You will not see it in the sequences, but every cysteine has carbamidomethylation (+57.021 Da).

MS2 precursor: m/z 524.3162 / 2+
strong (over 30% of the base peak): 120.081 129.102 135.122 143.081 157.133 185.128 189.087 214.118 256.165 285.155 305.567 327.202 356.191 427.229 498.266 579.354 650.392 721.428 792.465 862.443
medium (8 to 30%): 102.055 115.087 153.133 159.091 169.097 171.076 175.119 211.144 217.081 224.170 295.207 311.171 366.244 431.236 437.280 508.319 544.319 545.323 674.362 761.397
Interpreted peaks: a2 = 115.087 | y1-H2O = 135.122 | b2 = 143.081 | y1 = 153.133 | int AAA = 214.118 | y2 = 224.170 | b3 = 256.165 | int AAAA = 285.155 | y3 = 295.207 | b4 = 327.202 | y4 = 366.244 | y5 = 437.280 | y6 = 508.319 | y7 = 579.354 | y8 = 650.392 | y9 = 721.428 | y10 = 792.465
Proposed sequence: AAIAAAAAAAAAK(+6)
Probability: 99%
Modified residues: a heavy SILAC label on K13 | Chemical formula: C39[13C]6H80N14O14 | Error: -0.1 ppm | Matched intensity: 50% | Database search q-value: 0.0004 | Precursor neutral mass: 1046.618 Da

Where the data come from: Source organism: Mus musculus. Conditions of this sample: treatment: pulsed SILAC heavy lysine diet. Protease: trypsin. For these spectra the fragmentation method was HCD.